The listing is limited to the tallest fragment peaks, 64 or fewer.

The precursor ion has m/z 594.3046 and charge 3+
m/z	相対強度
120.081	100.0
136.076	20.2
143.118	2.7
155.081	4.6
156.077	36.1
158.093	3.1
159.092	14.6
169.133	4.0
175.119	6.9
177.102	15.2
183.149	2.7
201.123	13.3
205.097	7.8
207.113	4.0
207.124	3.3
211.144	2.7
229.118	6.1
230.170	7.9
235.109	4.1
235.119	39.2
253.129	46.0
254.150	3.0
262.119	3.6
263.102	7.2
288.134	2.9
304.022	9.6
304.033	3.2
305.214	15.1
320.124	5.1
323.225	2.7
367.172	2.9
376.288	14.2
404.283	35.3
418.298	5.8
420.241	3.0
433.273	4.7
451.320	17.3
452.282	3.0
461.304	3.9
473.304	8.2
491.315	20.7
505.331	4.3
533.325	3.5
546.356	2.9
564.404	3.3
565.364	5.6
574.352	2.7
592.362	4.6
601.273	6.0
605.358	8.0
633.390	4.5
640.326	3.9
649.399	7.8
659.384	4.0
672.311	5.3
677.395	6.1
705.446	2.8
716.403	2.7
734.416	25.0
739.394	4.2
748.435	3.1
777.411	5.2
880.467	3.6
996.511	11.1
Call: [+304.2071]-VSWGFDLASFNPH
P(correct): 99%
Alternative assignments: none found
Mods: a TMTpro tag on the N-terminus; Calculated mass: 1779.8905 Da; Error: +0.8 ppm; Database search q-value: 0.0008; Protein match: Serum paraoxonase/arylesterase 2 (Pon2, Q6AXM8); Position in protein: 102-114; Measured neutral mass: 1779.892 Da
Peak labels:
120.08  F immonium
253.13  y2
235.12  y2-H2O
156.08  y1
404.28  b1
734.42  b4
491.32  b2
177.10  int GF-CO
305.21  whole tag
159.09  W immonium
376.29  a1
201.12  int DL-CO
996.51  b6
473.30  b2-H2O
649.40  a3
205.10  int GF
263.10  int FD
677.40  b3
229.12  int DL
601.27  y5
672.31  y6
320.12  int GFD
235.11  int SF
659.38  b3-H2O
207.11  int SF-CO
262.12  int FN
367.17  y3
716.40  b4-H2O

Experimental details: The sample material stems from Rattus norvegicus. Sample details: strain: Wistar (RjHan:WI), male; material: liver; fraction: 1. Proteolysis was carried out with trypsin. Instrument and fragmentation method: Q Exactive HF, HCD.